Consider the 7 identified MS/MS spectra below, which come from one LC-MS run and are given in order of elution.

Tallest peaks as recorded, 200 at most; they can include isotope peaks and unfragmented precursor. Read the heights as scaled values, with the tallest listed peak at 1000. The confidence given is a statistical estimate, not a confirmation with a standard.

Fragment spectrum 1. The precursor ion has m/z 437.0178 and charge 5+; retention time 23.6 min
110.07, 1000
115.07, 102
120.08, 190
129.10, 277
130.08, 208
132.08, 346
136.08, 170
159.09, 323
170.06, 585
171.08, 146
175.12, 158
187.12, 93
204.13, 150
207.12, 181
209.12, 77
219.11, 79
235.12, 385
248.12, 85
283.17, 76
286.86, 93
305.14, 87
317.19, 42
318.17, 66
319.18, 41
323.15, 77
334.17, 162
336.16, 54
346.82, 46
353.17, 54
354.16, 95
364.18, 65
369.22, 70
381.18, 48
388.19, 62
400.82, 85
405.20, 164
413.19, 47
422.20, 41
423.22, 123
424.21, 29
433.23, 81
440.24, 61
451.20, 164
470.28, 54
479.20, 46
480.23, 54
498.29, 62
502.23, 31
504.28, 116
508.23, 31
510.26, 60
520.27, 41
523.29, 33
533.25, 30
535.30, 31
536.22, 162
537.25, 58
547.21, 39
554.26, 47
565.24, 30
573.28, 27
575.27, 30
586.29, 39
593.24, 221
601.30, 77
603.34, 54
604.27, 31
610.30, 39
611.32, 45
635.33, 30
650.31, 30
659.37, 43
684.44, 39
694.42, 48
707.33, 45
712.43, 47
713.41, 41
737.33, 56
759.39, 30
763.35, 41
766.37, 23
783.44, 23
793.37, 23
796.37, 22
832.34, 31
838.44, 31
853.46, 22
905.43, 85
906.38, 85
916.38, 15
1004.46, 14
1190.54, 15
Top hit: WATHGGPTDVNAHPHVVSNGK - 90%
Monoisotopic mass: 2180.0511 Da; Intensity explained: 27%
Fragment matches: y2 204.13, y4 405.20, y5 504.28, y6 603.34, y10++ 523.29, b7 707.33, b7++ 354.16, y1-H2O 129.10, y4-NH3 388.19, b10-H2O 1004.46, b12-NH3 1190.54, imm. H 110.07, imm. W 159.09

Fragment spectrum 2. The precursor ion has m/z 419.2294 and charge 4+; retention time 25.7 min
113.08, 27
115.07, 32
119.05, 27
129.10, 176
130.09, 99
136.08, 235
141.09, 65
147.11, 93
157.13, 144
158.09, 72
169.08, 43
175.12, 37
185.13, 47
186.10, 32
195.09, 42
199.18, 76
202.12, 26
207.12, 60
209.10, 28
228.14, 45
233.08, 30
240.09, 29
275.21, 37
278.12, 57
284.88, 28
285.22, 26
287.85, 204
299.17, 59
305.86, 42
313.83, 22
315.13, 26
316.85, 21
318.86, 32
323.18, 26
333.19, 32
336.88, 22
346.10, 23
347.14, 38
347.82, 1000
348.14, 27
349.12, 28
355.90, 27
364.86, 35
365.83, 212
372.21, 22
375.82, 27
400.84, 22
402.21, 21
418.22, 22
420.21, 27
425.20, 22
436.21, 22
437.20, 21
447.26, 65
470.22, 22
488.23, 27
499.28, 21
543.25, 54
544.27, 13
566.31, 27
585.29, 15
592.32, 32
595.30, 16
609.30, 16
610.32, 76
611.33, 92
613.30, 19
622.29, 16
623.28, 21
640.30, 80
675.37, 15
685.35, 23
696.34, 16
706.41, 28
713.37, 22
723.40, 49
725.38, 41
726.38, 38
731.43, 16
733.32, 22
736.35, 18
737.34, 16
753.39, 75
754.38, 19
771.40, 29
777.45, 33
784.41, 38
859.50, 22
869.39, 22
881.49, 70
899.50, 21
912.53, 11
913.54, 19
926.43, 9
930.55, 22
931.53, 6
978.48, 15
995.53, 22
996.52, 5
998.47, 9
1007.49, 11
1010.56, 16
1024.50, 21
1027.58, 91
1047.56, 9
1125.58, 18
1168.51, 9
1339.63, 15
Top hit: ALNAYNPAERGELKK - 99%
Monoisotopic mass: 1672.8897 Da; Intensity explained: 15%
Fragment matches: y1 147.11, y2 275.21, y7 859.50, y9 1027.58, b2 185.13, b3 299.17, y8-H2O 912.53, y9-NH3 1010.56, b9-H2O 926.43, a2 157.13, imm. Y 136.08

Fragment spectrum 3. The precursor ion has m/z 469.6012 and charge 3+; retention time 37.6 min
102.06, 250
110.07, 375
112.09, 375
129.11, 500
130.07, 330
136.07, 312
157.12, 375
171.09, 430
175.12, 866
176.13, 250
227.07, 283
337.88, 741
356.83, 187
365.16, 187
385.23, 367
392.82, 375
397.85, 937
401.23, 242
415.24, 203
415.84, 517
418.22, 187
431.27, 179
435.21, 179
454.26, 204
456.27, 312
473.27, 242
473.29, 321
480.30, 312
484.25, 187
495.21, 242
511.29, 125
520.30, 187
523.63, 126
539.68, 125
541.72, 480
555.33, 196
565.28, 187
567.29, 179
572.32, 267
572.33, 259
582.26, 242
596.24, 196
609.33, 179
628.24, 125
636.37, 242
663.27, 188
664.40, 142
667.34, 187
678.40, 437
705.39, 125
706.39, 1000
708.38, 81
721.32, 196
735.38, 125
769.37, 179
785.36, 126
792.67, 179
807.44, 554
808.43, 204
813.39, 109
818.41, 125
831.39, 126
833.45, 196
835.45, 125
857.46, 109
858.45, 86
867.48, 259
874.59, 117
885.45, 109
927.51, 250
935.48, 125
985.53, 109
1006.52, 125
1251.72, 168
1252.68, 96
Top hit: [Gln->pyro-Glu]-QLVRPEEVAARR - 90%
Monoisotopic mass: 1405.7790 Da; Intensity explained: 28%
Fragment matches: y1 175.12, y4 473.29, y8 927.51, b4 480.30, b6 706.39, b7 835.45, b7++ 418.22, y3-NH3 385.23, y4-NH3 456.27, y5-NH3 555.33, b7-NH3 818.41, a6 678.40, a7 807.44, imm. R-NH3 112.09

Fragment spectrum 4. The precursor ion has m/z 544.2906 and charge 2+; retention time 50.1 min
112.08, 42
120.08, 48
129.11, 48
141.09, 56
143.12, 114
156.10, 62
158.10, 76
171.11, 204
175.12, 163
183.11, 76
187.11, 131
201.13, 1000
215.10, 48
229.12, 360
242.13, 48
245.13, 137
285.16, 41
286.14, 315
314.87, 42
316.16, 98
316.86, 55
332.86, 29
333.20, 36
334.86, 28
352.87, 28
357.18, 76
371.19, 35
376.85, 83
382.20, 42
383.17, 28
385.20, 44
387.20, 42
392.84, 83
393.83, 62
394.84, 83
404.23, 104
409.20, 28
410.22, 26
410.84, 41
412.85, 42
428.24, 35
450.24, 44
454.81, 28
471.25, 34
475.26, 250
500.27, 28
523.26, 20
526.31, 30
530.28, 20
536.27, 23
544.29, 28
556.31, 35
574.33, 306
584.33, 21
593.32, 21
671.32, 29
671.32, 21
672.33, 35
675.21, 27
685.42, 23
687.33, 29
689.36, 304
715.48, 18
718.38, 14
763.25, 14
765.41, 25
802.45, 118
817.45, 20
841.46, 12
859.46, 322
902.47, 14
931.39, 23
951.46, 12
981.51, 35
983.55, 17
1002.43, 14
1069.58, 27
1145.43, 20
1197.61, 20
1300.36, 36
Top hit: DLGLDVAAASR - 99%
Monoisotopic mass: 1086.5669 Da; Intensity explained: 66%
Fragment matches: y1 175.12, y4 404.23, y5 475.26, y6 574.33, y7 689.36, y8 802.45, y9 859.46, b2 229.12, b3 286.14, y1-NH3 158.10, y2-NH3 245.13, y3-NH3 316.16, y4-NH3 387.20, y6-H2O 556.31, y7-NH3 672.33, y9-H2O 841.46, a2 201.13, internal-LG-CO 143.12, internal-LG 171.11, internal-DV 215.10, internal-DVAA 357.18

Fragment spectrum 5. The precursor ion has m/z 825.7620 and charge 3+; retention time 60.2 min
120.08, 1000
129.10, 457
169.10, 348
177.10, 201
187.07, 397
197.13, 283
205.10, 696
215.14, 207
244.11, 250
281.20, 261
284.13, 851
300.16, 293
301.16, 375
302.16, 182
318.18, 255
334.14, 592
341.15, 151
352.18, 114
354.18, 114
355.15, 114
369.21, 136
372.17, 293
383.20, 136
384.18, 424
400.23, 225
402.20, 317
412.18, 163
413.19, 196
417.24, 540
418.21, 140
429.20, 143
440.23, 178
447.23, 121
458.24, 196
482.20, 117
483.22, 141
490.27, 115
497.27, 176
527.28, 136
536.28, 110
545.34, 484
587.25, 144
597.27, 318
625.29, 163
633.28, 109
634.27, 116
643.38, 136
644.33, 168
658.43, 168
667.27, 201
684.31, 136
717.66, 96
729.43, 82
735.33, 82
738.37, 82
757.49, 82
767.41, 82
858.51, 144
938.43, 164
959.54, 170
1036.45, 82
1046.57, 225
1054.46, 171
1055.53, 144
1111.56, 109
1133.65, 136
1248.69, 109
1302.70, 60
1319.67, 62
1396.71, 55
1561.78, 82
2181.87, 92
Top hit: FGEIEGIPADQANSSTTVIKVNGK - 90%
Monoisotopic mass: 2474.2653 Da; Intensity explained: 39%
Fragment matches: y3 318.18, y4 417.24, y5 545.34, y6 658.43, y7 757.49, y11 1133.65, b2 205.10, b3 334.14, b4 447.23, b6 633.28, y1-H2O 129.10, b4-H2O 429.20, a2 177.10, internal-GEI 300.16, internal-EIE 372.17, internal-PADQ 412.18, internal-PADQAN 597.27, imm. F 120.08

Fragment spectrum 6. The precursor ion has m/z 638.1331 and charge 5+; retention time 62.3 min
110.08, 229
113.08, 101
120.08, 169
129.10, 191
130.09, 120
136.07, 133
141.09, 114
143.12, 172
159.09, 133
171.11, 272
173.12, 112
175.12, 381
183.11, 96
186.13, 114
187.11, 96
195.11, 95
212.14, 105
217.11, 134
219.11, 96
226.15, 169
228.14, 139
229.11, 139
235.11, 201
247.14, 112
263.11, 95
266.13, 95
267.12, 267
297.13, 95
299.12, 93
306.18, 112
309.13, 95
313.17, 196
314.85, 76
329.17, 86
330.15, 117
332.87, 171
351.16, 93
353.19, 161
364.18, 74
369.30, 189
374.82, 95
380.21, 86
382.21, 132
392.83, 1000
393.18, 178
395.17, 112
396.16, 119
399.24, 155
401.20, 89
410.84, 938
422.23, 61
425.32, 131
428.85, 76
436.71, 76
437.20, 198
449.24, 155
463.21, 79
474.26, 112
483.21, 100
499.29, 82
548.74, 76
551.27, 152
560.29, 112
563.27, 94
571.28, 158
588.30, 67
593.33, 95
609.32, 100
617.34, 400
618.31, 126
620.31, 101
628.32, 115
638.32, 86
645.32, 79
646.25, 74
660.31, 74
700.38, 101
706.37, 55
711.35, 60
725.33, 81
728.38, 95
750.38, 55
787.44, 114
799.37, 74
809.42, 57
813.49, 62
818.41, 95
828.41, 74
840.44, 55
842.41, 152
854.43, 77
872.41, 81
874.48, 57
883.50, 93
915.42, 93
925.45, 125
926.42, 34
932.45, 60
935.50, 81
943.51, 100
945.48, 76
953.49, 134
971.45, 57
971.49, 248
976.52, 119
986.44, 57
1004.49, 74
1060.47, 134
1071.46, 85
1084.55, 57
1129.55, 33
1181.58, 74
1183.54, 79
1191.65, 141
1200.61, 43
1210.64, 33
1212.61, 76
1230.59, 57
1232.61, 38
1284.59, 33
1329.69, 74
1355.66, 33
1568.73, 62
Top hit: HQREPHSVIGSTSIGASVIGGIANNSGGSQIR - 90%
Monoisotopic mass: 3185.6290 Da; Intensity explained: 15%
Fragment matches: y1 175.12, y6 617.34, y8 818.41, y9 932.45, b2 266.13, b3 422.23, b4 551.27, b7 872.41, b7++ 436.71, b8 971.49, b9 1084.55, b12 1329.69, y3-NH3 399.24, y8-NH3++ 401.20, y9-NH3 915.42, y13-H2O 1212.61, b8-H2O 953.49

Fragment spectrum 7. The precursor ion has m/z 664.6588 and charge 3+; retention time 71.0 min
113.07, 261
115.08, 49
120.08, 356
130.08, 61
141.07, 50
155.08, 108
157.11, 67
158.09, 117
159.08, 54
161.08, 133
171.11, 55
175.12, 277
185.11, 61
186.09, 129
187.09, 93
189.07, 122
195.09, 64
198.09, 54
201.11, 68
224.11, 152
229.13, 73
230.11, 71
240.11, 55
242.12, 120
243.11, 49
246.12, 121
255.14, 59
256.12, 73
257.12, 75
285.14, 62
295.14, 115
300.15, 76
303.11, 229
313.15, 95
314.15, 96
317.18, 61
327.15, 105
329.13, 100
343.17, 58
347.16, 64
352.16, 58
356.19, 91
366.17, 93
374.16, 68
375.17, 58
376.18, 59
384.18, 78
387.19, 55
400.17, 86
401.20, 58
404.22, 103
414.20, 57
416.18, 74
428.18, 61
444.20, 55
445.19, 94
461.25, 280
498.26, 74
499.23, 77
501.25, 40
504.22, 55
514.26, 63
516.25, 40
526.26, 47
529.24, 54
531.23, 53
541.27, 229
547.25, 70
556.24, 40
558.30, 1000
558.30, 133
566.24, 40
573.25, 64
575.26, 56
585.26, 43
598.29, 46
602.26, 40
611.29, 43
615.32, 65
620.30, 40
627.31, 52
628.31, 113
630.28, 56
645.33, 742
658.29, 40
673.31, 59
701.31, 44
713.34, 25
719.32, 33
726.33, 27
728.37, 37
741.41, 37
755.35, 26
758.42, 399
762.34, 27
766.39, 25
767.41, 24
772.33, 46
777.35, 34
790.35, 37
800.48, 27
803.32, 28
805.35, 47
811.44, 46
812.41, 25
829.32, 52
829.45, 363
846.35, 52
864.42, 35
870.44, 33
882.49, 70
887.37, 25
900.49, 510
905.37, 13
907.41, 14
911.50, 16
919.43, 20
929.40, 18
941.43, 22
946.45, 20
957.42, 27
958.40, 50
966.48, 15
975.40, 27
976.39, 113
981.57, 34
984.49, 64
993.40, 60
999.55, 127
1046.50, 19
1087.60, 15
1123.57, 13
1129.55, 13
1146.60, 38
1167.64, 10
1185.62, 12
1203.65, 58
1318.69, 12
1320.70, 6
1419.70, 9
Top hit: GMNAAGATDGFVAALSPGSAAR - 99%
Monoisotopic mass: 1990.9531 Da; Intensity explained: 52%
Fragment matches: y1 175.12, y4 404.22, y5 461.25, y6 558.30, y7 645.33, y8 758.42, y9 829.45, y10 900.49, y11 999.55, y12 1146.60, y13 1203.65, y14 1318.69, y15 1419.70, b2 189.07, b3 303.11, b4 374.16, b5 445.19, b7 573.25, b10 846.35, b11 993.40, y1-NH3 158.09, y2-NH3 229.13, y6-NH3 541.27, y7-H2O 627.31, y7-NH3 628.31, y9-H2O 811.44, y9-NH3 812.41, y10-H2O 882.49, y13-H2O 1185.62, b10-NH3 829.32, b11-H2O 975.40, b11-NH3 976.39, a2 161.08, internal-GAT 230.11, internal-NAA 257.12, imm. F 120.08

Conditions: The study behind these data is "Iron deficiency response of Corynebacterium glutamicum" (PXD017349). Species sampled: Corynebacterium glutamicum ATCC 13032. The study examines how the soil bacterium Corynebacterium glutamicum adjusts its proteome to iron limitation during growth in glucose minimal medium. Wild-type cells were grown with regular (36 µM) or low (1 µM) iron in biological triplicates, with technical replicates, and harvested in late exponential phase. They were analysed by shotgun nanoLC-MS/MS and SWATH-MS quantification. Sample details: strain: ATCC 13032; genotype: wild type; material: cells; medium: glucose minimal medium; time: late exponential phase; treatment: regular iron; dose: 36 µM iron. Peptides were generated by digestion with trypsin. Recorded on TripleTOF 6600.